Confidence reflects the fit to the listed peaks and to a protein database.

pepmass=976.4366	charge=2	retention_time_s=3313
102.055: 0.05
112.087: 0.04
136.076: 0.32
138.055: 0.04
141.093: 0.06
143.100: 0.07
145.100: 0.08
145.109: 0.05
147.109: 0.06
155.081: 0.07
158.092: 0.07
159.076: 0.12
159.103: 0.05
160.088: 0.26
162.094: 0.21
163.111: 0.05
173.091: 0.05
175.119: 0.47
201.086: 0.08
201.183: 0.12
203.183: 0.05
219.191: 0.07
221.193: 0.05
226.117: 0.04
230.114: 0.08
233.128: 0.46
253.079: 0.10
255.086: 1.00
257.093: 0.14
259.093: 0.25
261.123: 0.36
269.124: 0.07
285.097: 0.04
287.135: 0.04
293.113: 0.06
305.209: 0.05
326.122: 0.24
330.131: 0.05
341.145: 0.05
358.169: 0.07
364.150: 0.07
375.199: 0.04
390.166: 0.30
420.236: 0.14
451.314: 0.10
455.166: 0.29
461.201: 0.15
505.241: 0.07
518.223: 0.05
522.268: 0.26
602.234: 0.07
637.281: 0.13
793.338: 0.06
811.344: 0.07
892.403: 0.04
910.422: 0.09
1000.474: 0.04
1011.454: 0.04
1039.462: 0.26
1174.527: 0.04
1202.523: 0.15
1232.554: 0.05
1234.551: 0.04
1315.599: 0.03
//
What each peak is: 637.281: y(6), 420.236: b(1), 811.344: b(5), 910.422: b(6), 1039.462: b(7), 1202.523: b(8), 1315.599: b(9), 102.055: y(1)-H2O, 159.076: y(2)-H2O, 230.114: y(3)-H2O, 793.338: b(5)-H2O, 892.403: b(6)-H2O, 1174.527: a(8), 136.076: Y immonium, 305.209: tag ion
Peptide call: [iTRAQ8plex]-DGSC[Carbamidomethyl]SVEYIPYEAGT
Match probability: 0.75
Neutral mass: 1950.859 Da

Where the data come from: Sample: Homo sapiens. The sample: material: uterosacral ligament connective tissue. The protease here was trypsin. Tandem mass spectra were obtained on Q Exactive.